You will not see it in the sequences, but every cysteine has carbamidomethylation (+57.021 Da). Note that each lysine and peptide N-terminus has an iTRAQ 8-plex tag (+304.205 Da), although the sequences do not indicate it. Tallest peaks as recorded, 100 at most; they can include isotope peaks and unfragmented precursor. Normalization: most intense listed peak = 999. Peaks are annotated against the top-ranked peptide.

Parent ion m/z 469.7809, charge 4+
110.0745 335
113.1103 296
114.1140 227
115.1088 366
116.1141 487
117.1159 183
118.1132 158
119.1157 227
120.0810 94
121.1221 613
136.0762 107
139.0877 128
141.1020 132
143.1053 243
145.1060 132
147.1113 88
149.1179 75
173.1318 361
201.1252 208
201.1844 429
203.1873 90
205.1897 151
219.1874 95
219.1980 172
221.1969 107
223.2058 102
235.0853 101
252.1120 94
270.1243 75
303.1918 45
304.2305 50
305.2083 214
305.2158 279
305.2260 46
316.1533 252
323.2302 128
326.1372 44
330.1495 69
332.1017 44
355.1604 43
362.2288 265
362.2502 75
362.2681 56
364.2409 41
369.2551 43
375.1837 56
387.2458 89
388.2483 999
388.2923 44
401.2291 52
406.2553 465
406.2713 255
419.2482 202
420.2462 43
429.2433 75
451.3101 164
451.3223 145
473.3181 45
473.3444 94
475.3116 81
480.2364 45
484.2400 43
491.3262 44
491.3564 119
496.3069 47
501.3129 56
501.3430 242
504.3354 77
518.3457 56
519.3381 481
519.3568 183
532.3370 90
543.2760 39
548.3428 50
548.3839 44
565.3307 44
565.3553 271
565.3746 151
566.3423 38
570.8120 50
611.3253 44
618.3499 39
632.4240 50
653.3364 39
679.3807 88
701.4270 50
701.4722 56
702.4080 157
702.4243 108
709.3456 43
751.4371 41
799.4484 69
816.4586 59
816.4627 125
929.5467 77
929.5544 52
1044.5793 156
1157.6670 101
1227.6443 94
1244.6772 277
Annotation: 451.3223 -> y1 +K, 565.3553 -> y2 +N, 702.4243 -> y3 +H, 816.4627 -> y4 +N, 929.5467 -> y5 +L, 1044.5793 -> y6 +D, 1157.6670 -> y7 +L, 1244.6772 -> y8 +S, 679.3807 -> y9^2 +I, 406.2553 -> b1 +T, 519.3381 -> b2 +I, 632.4240 -> b3 +I, 548.3428 -> y2-NH3, 799.4484 -> y4-NH3, 570.8120 -> y7-NH3^2, 1227.6443 -> y8-NH3, 501.3430 -> b2-H2O, 929.5544 -> b6-H2O, 491.3564 -> a2, 113.1103 -> reporter ion, 114.1140 -> reporter ion, 115.1088 -> reporter ion, 116.1141 -> reporter ion, 117.1159 -> reporter ion, 118.1132 -> reporter ion, 119.1157 -> reporter ion, 121.1221 -> reporter ion
Peptide: TIISLDLNHNK (secure)
Modified residues: only the fixed ones; Chemical formula: C69[13C]14H142N22[15N]2O24; Intensity explained: 39%; Species: Arachis hypogaea; Observed mass: 1875.094 Da

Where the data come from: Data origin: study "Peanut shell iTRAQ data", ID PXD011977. Sample source (organism): Arachis hypogaea. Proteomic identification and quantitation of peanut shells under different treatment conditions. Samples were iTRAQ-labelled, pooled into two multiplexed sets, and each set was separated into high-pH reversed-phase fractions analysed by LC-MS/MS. Sample conditions: run type: fraction series; material: shell; extract: high-pH reversed-phase peptide fraction; itraq channels: mixed treatment conditions. The digestion used trypsin. Acquisition instrument: TripleTOF 5600.